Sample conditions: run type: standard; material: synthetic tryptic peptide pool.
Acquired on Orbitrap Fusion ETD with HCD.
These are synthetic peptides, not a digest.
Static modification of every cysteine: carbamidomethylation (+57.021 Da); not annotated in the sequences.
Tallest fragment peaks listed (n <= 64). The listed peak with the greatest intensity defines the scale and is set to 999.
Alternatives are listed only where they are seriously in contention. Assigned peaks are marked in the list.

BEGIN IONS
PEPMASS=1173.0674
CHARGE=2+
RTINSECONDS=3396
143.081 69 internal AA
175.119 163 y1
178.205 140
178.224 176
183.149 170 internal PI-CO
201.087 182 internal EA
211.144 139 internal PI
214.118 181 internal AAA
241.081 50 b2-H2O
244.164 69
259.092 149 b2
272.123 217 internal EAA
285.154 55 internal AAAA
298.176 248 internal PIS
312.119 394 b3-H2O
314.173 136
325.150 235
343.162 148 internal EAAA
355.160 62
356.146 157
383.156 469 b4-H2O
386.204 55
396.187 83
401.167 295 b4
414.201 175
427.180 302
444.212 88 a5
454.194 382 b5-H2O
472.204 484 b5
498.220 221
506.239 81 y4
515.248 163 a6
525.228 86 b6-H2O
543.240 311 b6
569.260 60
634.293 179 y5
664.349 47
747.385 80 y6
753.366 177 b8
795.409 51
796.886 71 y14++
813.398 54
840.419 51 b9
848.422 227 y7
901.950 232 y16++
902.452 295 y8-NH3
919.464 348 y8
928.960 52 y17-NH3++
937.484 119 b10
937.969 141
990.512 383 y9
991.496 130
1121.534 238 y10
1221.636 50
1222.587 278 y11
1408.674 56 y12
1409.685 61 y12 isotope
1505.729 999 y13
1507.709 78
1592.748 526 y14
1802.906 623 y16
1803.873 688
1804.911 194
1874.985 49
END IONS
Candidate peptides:
* EEAAAAPISPWTMAATIQAMER (0.99)
Modified residues: none | Formula: C101H161N27O33S2 | Theoretical neutral mass: 2344.1192 Da | Share of listed intensity explained: 74% | Bond coverage: 16 of 21